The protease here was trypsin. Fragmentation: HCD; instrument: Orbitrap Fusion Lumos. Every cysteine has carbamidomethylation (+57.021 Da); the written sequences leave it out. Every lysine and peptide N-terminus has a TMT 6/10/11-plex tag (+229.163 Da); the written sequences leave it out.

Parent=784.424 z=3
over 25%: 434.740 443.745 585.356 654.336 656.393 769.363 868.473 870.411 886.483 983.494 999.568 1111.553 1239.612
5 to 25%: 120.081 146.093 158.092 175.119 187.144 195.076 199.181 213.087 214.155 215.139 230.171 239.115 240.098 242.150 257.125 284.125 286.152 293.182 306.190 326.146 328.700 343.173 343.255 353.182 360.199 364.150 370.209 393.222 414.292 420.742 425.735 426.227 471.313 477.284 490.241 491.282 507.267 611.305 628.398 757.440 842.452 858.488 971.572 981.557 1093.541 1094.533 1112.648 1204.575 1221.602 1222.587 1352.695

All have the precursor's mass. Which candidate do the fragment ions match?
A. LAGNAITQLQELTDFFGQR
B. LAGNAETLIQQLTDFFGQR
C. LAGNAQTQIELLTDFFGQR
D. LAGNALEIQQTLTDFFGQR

LAGNAETLIQQLTDFFGQR, candidate B. Count of matched b and y ions: 12 for A, 18 for B, 12 for C and 12 for D.

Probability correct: 99%
Peak identities:
mz,ion
120.08,imm. F
158.09,y1-NH3
175.12,y1
187.14,internal-TL-CO
214.16,internal-IQ-CO
215.14,internal-TL
230.17,intact tag
242.15,internal-IQ
257.13,internal-QQ
286.15,y2-NH3
343.17,y3-NH3
343.26,b1
360.20,y3
364.15,internal-TDF
370.21,internal-IQQ
414.29,b2
471.31,b3
490.24,y4-NH3
507.27,y4
585.36,b4
611.31,y10-H2O(2+)
628.40,a5
654.34,y5
656.39,b5
769.36,y6
858.49,a7
868.47,b7-H2O
870.41,y7
886.48,b7
971.57,a8
981.56,b8-H2O
983.49,y8
999.57,b8
1093.54,y9-H2O
1094.53,y9-NH3
1111.55,y9
1112.65,b9
1221.60,y10-H2O
1222.59,y10-NH3
1239.61,y10
1352.70,y11